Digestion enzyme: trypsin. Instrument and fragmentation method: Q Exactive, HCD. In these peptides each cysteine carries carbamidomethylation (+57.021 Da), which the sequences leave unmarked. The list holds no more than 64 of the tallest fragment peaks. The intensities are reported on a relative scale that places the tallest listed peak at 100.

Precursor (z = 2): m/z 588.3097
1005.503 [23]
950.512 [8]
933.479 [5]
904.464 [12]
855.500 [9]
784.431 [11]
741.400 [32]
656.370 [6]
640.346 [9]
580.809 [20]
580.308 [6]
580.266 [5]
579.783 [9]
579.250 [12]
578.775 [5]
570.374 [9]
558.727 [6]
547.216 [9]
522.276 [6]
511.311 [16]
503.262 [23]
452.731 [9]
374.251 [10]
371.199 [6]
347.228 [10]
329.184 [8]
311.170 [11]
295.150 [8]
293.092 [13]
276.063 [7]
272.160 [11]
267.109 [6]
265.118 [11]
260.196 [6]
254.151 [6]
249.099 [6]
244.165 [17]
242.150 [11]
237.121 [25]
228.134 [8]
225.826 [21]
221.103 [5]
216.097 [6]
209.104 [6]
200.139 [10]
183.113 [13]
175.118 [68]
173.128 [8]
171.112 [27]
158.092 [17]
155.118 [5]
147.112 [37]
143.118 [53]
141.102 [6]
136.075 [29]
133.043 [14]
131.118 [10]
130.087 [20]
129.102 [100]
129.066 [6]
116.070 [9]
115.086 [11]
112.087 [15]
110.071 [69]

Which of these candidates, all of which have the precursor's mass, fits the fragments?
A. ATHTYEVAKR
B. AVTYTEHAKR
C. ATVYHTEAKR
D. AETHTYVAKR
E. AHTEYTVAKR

AVTYTEHAKR, candidate B.

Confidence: 99%
Fragment matches:
| m/z | ion |
|---|---|
| 110.07 | imm. H |
| 175.12 | y1 |
| 143.12 | a2 |
| 741.40 | y6 |
| 136.08 | imm. Y |
| 171.11 | b2 |
| 237.12 | internal-TY-28 |
| 1005.50 | y8 |
| 503.26 | y8^2 |
| 158.09 | y1-17 |
| 244.17 | a3 |
| 511.31 | y4 |
| 112.09 | imm. R-17 |
| 904.46 | y7 |
| 272.16 | b3 |
| 265.12 | internal-TY |
| 200.14 | internal-AK |
| 374.25 | y3 |
| 640.35 | y5 |
| 452.73 | y7^2 |
| 209.10 | internal-HA |
| 371.20 | y6^2 |
| 267.11 | internal-EH |
| 254.15 | b3-18 |
| 249.10 | internal-EH-18 |